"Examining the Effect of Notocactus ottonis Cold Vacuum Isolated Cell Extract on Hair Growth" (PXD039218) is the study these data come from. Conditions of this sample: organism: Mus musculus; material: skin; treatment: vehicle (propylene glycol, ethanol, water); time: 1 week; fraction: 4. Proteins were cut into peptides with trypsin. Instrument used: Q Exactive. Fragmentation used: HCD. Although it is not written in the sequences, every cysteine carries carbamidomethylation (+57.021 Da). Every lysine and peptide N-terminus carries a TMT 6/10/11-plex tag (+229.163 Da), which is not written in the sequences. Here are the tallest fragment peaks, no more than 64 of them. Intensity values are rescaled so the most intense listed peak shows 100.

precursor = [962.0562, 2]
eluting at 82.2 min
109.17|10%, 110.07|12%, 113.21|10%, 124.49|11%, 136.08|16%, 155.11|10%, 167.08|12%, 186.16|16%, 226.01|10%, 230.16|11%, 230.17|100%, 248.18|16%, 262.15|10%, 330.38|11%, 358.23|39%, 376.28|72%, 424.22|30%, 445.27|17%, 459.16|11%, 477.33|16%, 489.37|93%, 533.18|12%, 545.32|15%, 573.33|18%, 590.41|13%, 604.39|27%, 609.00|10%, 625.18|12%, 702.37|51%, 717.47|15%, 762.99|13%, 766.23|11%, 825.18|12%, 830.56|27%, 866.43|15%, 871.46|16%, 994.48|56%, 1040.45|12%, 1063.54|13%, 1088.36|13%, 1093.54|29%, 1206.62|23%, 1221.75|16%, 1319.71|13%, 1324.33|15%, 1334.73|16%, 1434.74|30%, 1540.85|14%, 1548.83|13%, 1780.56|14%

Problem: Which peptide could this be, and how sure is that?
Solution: QSQEYEVLLDIK
Estimated probability: 99%

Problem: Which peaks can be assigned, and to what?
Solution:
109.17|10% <unassigned>, 110.07|12% <unassigned>, 113.21|10% <unassigned>, 124.49|11% <unassigned>, 136.08|16% <immonium Y>, 155.11|10% <unassigned>, 167.08|12% <unassigned>, 186.16|16% <unassigned>, 226.01|10% <unassigned>, 230.16|11% <unassigned>, 230.17|100% <intact tag>, 248.18|16% <unassigned>, 262.15|10% <unassigned>, 330.38|11% <unassigned>, 358.23|39% <b1>, 376.28|72% <y1>, 424.22|30% <unassigned>, 445.27|17% <b2>, 459.16|11% <unassigned>, 477.33|16% <unassigned>, 489.37|93% <y2>, 533.18|12% <unassigned>, 545.32|15% <a3>, 573.33|18% <b3>, 590.41|13% <unassigned>, 604.39|27% <y3>, 609.00|10% <unassigned>, 625.18|12% <unassigned>, 702.37|51% <b4>, 717.47|15% <y4>, 762.99|13% <unassigned>, 766.23|11% <unassigned>, 825.18|12% <unassigned>, 830.56|27% <y5>, 866.43|15% <unassigned>, 871.46|16% <unassigned>, 994.48|56% <b6>, 1040.45|12% <unassigned>, 1063.54|13% <unassigned>, 1088.36|13% <unassigned>, 1093.54|29% <b7>, 1206.62|23% <b8>, 1221.75|16% <y8>, 1319.71|13% <b9>, 1324.33|15% <unassigned>, 1334.73|16% <unassigned>, 1434.74|30% <b10>, 1540.85|14% <unassigned>, 1548.83|13% <y11-NH3>, 1780.56|14% <unassigned>

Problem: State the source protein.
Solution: Keratin, type I cytoskeletal 39 (Krt39, Q6IFX4, Mus musculus), residues 370 to 381.